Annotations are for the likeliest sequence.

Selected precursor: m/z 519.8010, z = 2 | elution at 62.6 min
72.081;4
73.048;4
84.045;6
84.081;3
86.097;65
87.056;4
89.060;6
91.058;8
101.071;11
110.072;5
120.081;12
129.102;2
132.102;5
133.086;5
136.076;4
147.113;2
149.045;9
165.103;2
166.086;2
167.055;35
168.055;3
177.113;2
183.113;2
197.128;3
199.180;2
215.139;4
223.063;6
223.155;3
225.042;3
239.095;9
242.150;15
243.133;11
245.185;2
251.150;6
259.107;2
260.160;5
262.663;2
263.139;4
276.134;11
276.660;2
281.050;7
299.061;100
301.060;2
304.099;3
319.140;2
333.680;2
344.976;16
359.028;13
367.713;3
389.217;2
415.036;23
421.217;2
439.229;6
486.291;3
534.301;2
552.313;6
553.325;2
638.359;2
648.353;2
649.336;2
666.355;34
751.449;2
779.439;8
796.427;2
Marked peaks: y1 +L at 132.102; y2 +Q at 260.160; b2 +HI at 251.150; b4 +ST at 439.229; b5 +L at 552.313; b5 2+ at 276.660; b6 +N at 666.355; b6 2+ at 333.680; b7 +I at 779.439; y2-H2O at 242.150; y2-NH3 at 243.133; b4-H2O at 421.217; b5-H2O at 534.301; a2 at 223.155; a6 at 638.359; a7 at 751.449; imm Q-NH3 at 84.045; imm L/I at 86.097; imm N at 87.056; imm Q at 101.071; imm H at 110.072
Shortlist:
  HISTLNIQL | 99%
Calculated monoisotopic mass: 1037.5869 Da
Precursor mass error: +0.5 ppm
Explained intensity: 38%
Backbone bonds with an ion: 6 of 8
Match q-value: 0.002
Measured neutral mass: 1037.587 Da
Stretches of unproven order: H1-I2, S3-T4

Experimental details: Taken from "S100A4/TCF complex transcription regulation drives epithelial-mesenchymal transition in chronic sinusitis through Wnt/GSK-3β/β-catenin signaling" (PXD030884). In terms of species, the sample is from Homo sapiens. Sample conditions: material: nasal mucosa tissue; clinical group: chronic rhinosinusitis. Proteins were digested with trypsin. Instrument: Q Exactive HF; fragmentation: HCD.